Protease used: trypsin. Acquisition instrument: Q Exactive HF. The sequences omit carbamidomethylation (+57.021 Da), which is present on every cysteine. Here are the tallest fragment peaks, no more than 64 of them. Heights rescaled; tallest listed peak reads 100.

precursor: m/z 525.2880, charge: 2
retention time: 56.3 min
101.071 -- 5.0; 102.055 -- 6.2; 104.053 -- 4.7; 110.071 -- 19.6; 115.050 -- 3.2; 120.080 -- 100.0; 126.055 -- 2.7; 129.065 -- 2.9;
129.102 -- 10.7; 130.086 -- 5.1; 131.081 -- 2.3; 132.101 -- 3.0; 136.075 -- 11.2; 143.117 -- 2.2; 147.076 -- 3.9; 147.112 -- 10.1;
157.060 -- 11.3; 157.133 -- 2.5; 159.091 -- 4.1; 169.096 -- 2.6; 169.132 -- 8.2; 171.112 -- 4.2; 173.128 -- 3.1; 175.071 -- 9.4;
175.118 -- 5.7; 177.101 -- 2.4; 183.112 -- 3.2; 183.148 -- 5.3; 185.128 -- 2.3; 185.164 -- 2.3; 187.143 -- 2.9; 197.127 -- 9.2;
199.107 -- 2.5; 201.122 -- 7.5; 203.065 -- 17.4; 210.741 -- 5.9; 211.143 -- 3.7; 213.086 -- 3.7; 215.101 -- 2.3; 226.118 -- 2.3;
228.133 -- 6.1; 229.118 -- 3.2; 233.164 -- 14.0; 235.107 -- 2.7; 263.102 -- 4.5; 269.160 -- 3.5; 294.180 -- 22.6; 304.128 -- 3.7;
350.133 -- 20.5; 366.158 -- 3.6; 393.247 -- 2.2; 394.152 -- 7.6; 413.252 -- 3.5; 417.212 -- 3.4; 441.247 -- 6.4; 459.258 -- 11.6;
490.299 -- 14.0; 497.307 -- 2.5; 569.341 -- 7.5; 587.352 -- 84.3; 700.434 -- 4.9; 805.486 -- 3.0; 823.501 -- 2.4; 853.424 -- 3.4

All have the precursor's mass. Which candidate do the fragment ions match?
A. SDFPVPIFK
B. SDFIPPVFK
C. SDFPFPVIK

B, namely SDFIPPVFK.

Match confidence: 99%
Matched peaks: [(120.080, "immonium F"), (129.102, "y(1)-H2O+"), (130.086, "y(1)-NH3+"), (147.112, "y(1)+"), (169.132, "int PV-CO"), (175.071, "a(2)+"), (183.148, "int IP-CO"), (197.127, "int PV"), (203.065, "b(2)+"), (211.143, "int IP"), (235.107, "int DF-CO"), (263.102, "int DF"), (294.180, "y(2)+"), (350.133, "b(3)+"), (393.247, "y(3)+"), (441.247, "int PPVF"), (490.299, "y(4)+"), (587.352, "y(5)+"), (700.434, "y(6)+")]